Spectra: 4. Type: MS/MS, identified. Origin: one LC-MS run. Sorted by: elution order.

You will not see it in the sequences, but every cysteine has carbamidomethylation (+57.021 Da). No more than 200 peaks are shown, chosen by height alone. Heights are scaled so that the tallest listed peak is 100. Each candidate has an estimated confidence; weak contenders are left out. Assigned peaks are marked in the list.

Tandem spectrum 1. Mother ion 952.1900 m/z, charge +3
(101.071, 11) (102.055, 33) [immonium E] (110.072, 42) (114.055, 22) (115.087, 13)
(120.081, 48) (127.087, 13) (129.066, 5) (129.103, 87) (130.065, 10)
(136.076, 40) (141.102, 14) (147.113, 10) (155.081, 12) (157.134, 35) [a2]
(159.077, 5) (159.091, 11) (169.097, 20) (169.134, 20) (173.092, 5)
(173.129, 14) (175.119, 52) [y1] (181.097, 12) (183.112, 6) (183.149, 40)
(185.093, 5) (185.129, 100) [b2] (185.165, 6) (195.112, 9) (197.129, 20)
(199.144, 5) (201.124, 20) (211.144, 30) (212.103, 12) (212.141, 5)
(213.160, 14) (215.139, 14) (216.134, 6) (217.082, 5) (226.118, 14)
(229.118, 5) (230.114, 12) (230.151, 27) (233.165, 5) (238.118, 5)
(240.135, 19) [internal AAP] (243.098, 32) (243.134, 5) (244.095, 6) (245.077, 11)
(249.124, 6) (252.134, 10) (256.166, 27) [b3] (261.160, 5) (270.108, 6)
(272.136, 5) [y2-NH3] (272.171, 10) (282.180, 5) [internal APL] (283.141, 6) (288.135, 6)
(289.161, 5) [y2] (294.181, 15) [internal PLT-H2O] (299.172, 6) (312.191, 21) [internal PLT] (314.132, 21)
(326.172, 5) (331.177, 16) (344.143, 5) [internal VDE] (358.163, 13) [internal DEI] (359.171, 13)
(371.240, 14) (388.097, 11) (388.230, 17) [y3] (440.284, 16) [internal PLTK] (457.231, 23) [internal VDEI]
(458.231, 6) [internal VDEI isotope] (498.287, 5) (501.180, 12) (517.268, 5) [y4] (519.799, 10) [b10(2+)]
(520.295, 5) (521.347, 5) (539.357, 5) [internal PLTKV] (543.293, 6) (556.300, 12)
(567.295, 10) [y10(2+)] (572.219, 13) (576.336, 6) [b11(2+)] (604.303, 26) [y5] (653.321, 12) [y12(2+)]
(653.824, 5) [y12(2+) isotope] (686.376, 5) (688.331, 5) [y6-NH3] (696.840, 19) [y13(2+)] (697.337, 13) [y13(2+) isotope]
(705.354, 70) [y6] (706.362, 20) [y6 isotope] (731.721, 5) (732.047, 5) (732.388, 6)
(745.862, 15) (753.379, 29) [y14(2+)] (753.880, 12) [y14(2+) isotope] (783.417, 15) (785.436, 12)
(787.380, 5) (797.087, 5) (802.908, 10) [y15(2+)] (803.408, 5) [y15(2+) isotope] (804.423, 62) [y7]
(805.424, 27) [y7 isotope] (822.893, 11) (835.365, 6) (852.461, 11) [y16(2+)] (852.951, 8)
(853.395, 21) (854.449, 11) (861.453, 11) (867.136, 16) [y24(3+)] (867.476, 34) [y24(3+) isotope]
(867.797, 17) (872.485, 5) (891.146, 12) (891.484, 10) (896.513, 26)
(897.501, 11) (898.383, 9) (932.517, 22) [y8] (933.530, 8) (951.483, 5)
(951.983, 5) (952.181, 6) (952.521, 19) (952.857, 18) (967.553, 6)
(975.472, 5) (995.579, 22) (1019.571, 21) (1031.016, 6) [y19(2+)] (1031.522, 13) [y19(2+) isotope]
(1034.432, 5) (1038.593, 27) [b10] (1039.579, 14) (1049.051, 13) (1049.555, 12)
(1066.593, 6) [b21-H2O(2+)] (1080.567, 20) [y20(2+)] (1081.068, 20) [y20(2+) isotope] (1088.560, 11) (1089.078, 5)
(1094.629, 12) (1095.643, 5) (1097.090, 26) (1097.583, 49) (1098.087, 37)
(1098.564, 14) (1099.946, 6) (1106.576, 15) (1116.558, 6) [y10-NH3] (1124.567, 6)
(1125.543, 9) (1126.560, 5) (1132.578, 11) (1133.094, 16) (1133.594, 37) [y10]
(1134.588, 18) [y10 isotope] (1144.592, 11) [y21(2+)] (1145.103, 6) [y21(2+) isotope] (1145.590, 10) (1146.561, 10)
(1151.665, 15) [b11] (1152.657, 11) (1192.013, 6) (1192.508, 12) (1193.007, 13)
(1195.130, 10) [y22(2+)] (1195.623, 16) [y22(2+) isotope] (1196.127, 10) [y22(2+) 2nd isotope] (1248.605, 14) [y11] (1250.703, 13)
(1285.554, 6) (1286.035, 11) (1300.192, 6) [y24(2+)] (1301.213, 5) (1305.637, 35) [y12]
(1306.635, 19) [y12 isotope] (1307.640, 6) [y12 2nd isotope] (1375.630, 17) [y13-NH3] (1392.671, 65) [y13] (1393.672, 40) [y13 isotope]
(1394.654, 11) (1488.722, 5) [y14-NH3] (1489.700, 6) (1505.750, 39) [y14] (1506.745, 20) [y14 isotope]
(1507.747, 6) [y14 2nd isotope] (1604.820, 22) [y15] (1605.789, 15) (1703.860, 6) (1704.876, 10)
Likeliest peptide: IAAPLTKVDEIVVLSGDNSKVTSEVNR
ID confidence: 0.99
Precursor mass error: +1.2 ppm
Share of listed intensity explained: 44%
Protein: Flotillin-2 (FLOT2, Q14254)
Precursor neutral mass: 2853.548 Da
Order not fixed by the main ion series: I1-A2, P4-L5, D9-E10, N18-S19

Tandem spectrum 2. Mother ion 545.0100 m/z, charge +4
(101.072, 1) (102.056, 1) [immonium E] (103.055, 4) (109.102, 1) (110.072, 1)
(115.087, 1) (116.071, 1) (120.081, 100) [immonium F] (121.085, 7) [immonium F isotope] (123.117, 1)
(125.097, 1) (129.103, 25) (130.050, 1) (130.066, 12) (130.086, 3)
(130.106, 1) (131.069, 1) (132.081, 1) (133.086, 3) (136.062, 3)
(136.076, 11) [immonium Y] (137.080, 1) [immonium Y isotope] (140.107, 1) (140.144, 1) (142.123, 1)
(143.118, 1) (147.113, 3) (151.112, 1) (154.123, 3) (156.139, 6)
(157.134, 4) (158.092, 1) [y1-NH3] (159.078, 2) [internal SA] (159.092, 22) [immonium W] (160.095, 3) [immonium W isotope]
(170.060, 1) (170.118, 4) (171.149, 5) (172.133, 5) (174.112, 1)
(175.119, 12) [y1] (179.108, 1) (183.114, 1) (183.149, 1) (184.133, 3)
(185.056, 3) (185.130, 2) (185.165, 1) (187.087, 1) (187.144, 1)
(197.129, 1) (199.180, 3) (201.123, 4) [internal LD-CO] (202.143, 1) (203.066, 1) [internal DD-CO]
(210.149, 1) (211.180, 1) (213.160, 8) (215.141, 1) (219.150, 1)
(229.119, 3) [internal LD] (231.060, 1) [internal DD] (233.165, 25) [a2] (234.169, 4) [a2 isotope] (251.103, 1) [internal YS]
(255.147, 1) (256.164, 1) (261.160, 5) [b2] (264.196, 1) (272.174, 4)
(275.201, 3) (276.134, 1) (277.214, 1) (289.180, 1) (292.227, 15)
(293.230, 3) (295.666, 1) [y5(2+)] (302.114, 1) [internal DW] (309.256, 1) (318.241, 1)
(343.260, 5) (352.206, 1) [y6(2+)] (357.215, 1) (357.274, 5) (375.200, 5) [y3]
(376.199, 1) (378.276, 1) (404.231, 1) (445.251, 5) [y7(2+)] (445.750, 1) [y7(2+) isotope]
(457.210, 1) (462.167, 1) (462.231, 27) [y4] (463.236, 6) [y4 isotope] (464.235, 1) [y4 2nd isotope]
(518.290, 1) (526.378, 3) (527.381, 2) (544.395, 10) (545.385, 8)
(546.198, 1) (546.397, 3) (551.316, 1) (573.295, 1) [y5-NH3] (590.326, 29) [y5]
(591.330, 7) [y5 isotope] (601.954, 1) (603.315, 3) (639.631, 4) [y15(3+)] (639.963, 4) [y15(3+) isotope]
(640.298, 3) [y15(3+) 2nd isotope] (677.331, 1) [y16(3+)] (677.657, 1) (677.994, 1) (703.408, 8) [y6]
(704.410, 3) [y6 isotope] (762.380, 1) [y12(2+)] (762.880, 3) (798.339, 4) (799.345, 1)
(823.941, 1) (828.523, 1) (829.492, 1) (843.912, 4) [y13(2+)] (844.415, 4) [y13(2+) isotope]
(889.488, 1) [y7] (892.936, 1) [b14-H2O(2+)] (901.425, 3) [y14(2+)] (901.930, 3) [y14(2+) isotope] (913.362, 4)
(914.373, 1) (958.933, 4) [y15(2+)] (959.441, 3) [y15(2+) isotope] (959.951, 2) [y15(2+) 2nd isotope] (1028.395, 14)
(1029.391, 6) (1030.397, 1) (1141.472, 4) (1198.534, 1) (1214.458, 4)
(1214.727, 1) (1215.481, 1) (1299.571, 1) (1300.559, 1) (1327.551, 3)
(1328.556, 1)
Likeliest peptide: FLDDYSRFEDWLKSAER
ID confidence: 0.90
Precursor mass error: -5.3 ppm
Share of listed intensity explained: 56%
Protein: Nesprin-2 (SYNE2, Q8WXH0)
Precursor neutral mass: 2176.011 Da
Order not fixed by the main ion series: S6-D10, A15-E16

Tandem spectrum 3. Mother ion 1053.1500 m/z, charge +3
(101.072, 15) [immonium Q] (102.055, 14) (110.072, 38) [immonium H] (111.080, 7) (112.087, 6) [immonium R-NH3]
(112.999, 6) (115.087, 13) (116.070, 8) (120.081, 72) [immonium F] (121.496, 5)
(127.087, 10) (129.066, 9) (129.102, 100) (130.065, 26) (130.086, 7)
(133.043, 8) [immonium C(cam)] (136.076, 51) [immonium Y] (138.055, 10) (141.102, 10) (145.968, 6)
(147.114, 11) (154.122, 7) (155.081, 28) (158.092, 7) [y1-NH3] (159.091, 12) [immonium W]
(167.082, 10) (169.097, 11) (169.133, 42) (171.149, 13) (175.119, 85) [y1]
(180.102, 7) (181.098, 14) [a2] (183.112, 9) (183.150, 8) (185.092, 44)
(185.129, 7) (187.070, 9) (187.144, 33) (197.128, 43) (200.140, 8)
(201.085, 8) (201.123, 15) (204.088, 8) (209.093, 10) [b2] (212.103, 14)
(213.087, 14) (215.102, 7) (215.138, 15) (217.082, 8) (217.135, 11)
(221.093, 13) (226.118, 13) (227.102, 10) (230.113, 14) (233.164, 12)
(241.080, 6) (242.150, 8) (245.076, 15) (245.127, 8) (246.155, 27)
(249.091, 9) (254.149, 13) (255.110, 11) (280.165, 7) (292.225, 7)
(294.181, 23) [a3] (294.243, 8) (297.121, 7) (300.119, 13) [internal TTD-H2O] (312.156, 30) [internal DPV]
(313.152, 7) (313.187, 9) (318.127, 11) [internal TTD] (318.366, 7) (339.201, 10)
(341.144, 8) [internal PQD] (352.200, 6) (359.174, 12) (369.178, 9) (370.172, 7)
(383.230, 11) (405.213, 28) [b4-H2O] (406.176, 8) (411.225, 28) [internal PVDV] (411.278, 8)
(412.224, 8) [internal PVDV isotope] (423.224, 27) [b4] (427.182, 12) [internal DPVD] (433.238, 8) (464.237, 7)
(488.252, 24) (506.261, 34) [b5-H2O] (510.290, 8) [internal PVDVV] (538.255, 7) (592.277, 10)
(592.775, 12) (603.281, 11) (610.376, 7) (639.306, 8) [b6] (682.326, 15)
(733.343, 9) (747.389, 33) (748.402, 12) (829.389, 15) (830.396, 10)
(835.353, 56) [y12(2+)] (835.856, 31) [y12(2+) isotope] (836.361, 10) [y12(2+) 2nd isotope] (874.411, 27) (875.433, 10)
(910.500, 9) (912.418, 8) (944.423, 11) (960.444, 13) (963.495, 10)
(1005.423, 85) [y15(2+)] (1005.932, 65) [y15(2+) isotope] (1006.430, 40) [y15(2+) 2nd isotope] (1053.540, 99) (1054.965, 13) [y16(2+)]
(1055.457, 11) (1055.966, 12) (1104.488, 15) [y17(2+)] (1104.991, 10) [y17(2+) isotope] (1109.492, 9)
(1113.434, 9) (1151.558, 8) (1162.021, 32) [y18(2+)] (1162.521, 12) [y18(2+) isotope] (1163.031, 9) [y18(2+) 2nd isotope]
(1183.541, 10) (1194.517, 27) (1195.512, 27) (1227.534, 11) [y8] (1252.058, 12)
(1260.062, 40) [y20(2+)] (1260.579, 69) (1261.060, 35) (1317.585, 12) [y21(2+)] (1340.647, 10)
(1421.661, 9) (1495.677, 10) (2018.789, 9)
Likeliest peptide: [-17.0265]-QPLTTDPVDVVPQDGRNDFYCWVCHR
ID confidence: 0.90
Precursor mass error: +3.2 ppm
Share of listed intensity explained: 39%
Protein: MYND-type zinc finger-containing chromatin reader ZMYND8 (ZMYND8, Q9ULU4)
Precursor neutral mass: 3156.428 Da
Order not fixed by the main ion series: Q1-P2, L3-T4, P7-V8, P12-D14, G15-D18, F19-H25

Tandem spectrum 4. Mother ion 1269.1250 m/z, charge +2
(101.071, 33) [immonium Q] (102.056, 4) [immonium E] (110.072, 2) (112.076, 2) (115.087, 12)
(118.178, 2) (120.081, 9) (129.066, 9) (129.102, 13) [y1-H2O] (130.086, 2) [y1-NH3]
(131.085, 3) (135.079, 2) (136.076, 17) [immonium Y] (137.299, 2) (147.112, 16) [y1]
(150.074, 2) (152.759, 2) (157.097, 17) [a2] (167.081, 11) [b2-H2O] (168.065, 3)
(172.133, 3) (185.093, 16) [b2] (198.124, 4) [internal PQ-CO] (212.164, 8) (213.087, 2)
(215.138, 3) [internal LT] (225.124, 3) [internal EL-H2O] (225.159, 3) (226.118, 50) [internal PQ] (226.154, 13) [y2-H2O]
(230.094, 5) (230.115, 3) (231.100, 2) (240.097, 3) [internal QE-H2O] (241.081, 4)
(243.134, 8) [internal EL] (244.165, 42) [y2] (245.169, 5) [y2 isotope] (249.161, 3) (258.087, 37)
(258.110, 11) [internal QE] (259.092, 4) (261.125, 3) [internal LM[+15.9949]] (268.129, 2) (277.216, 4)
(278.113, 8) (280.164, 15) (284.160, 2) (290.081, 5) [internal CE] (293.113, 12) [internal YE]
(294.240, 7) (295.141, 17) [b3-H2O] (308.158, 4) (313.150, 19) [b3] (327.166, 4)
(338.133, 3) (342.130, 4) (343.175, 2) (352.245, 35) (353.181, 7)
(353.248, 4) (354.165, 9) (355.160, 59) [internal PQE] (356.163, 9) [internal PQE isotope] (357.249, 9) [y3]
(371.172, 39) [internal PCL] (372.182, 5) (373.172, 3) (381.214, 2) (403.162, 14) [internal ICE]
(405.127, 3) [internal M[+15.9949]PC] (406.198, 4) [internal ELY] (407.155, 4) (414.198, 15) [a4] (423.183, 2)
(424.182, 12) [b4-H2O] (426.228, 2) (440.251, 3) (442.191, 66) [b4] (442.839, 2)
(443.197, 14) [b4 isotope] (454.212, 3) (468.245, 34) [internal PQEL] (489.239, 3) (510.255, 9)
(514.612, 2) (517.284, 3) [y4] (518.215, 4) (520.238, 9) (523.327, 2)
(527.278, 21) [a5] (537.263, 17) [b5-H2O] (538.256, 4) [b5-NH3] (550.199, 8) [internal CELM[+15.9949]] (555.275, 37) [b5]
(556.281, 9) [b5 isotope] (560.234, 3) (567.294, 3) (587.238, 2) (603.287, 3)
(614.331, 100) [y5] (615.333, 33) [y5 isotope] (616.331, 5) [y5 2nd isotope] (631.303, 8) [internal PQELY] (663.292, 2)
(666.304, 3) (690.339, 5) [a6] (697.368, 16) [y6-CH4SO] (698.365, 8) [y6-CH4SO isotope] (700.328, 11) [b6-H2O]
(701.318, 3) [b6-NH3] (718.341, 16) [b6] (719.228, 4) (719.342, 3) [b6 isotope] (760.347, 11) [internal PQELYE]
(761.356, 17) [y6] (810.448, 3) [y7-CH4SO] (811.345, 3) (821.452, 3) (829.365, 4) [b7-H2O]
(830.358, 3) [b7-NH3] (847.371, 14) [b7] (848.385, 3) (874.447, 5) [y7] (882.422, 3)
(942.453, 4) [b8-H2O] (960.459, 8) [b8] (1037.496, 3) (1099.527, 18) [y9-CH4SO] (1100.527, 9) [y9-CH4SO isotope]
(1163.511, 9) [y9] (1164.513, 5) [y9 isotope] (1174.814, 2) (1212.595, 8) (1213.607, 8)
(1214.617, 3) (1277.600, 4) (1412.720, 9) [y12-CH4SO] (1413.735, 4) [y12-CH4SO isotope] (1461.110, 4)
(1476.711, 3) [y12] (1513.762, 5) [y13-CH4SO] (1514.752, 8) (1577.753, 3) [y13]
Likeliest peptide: SPQELYELTSLICELM[+15.9949]PCLPK
ID confidence: 0.99
Precursor mass error: +3.6 ppm
Share of listed intensity explained: 74%
Protein: E3 ubiquitin-protein ligase TRIP12 (TRIP12, Q14669)
Precursor neutral mass: 2536.235 Da
Order not fixed by the main ion series: S1-P2, S10-I12, C13-E14

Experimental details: Material from Homo sapiens was analysed. Sample conditions: material: peripheral blood mononuclear cells; treatment: untreated control; extract: nuclear proteins; method: Q Exactive LC-MS/MS. Digestion was done with trypsin. Precursors were fragmented using HCD.